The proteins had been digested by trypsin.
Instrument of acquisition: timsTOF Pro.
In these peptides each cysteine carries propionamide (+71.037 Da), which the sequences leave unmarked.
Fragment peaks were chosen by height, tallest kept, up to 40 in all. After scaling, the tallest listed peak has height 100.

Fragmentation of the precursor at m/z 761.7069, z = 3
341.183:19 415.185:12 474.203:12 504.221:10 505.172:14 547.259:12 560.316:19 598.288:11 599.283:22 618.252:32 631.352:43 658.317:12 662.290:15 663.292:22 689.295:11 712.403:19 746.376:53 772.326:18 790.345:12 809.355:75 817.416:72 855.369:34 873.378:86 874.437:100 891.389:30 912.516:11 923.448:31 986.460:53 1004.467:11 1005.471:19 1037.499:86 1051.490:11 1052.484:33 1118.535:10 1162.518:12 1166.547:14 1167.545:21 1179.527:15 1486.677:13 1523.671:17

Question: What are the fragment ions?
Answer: 560.316 is y_5, 631.352 is y_6, 746.376 is y_7, 817.416 is y_8, 874.437 is y_9, 1037.499 is y_10, 1166.547 is y_11, 505.172 is b_4, 618.252 is b_5, 689.295 is b_6, 790.345 is b_7, 891.389 is b_8, 1004.467 is b_9, 772.326 is b_7-18, 873.378 is b_8-18, 986.460 is b_9-18

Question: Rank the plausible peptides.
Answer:
#1 NQM(ox)DIATTLLEYGADANAVTR [99%]

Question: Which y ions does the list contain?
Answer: y5, y6, y7, y8, y9, y10 and y11.

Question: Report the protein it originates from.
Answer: Ankyrin-3 (ANK3, Q12955), residues 642 to 662.

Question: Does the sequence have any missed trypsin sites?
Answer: Zero.